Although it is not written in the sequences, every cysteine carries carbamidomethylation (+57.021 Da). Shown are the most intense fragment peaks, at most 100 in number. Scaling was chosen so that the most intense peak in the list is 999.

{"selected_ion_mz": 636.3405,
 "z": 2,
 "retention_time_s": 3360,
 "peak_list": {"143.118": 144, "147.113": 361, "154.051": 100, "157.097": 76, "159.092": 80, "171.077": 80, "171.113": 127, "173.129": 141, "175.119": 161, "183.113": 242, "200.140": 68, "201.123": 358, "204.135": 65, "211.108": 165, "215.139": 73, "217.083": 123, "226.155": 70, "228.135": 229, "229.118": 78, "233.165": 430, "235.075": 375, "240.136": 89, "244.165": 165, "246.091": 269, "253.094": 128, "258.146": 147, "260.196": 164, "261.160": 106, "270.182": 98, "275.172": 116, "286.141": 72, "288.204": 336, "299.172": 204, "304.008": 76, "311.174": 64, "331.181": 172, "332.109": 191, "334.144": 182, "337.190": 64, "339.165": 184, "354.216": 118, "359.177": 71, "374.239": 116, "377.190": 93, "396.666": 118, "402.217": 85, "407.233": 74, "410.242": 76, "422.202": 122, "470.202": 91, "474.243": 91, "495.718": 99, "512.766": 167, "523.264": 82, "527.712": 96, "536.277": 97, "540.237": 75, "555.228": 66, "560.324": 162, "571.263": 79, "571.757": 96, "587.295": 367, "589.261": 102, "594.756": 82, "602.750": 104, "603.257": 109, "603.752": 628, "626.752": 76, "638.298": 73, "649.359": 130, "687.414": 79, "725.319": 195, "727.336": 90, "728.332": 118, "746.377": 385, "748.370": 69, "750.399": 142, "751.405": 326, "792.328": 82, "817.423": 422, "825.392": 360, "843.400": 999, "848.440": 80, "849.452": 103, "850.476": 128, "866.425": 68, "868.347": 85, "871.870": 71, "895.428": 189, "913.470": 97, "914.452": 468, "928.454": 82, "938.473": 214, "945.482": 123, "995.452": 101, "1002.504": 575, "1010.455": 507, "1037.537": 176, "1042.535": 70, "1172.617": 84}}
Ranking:
#1 VGIGQAGEWVQK (99%)
Modified residues: none
Chemical formula: C57H90N16O17
Precursor mass error: -0.4 ppm
Share of listed intensity explained: 15%
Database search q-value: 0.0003
Protein: DNA-3-methyladenine glycosylase II (MPG, F1MKN2)
Position in protein: 239-250
Precursor neutral mass: 1270.666 Da
Residues whose order the peaks leave open: A6-E8
Marked peaks:
147.113 y1 +K
275.172 y2 +Q
374.239 y3 +V
560.324 y4 +W
817.423 y7 +AGE
945.482 y8 +Q
1002.504 y9 +G
1172.617 y11 +GI
157.097 b2 +VG
270.182 b3 +I
258.146 y2-NH3
928.454 y8-NH3
159.092 W immonium

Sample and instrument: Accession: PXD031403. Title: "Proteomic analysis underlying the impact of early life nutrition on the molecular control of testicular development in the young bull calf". Taxonomy: Bos taurus. Recorded for this sample: material: testes parenchyma. Digestion: trypsin. Fragmentation by HCD; spectra measured on Q Exactive.